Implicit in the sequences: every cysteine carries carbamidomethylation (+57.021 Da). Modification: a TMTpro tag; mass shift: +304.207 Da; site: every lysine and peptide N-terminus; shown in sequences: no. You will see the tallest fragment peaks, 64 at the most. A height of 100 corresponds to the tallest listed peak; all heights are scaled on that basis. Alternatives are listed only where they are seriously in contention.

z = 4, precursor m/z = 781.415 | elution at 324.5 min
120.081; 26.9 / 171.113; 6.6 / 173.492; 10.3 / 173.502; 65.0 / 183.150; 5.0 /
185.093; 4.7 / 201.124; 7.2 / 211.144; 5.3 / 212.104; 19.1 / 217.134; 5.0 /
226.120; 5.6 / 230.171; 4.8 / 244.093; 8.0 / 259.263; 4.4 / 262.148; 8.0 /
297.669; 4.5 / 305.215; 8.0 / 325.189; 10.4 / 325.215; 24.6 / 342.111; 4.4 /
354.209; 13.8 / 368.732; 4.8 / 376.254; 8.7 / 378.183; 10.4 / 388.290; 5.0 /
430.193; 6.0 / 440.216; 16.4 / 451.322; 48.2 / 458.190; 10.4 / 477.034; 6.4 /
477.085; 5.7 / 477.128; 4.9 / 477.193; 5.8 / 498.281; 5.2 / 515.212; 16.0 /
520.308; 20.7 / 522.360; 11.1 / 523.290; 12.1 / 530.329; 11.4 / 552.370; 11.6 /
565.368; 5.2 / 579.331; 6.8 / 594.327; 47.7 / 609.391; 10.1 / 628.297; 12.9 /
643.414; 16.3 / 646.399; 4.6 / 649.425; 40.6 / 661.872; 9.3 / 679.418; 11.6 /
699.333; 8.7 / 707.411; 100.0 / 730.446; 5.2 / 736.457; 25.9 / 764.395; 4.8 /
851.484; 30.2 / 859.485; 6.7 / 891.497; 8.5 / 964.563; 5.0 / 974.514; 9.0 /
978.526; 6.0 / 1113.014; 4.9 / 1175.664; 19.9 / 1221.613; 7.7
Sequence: AM[Oxidation]ALPSSGEGLAFFTFPNIDSPTK, confident, 99%
Elemental formula: C130[13C]14H222N28[15N]4O42S
Monoisotopic mass: 3121.6291 Da
Cleavages seen: 15 of 23
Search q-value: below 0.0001
Protein match: Heme oxygenase 1 (Hmox1, P14901)
Position in protein: 154-177
Residues the ladder does not order: P5-S6, G8-G10, L11-T15, P17-N18
Peak labels: 707.411 b(4); 451.322 y(1); 594.327 b(3); 649.425 y(3); 851.484 y(5); 120.081 imm(F); 736.457 y(4); 325.215 y(3)^2+; 1175.664 y(8); 212.104 internal PN; 440.216 internal PNID; 643.414 b(4)-CH4SO; 515.212 internal PSSGEG; 523.290 b(2); 552.370 y(2); 679.418 a(4); 530.329 b(3)-CH4SO; 325.189 internal PNI; 458.190 internal PSSGE; 661.872 y(9)^2+; 376.254 b(1); 891.497 b(6); 305.215 tag ion; 244.093 internal GEG; 1221.613 b(10); 579.331 y(8)-H2O^2+; 171.113 internal GL; 430.193 internal NIDS; 978.526 b(7); 211.144 internal LP; 183.150 internal LP-CO; 964.563 y(6); 368.732 y(4)^2+; 185.093 internal PS

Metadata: The biological source of the sample is Mus musculus. Proteolytic enzyme: trypsin. Run on Orbitrap Fusion, fragmented with HCD.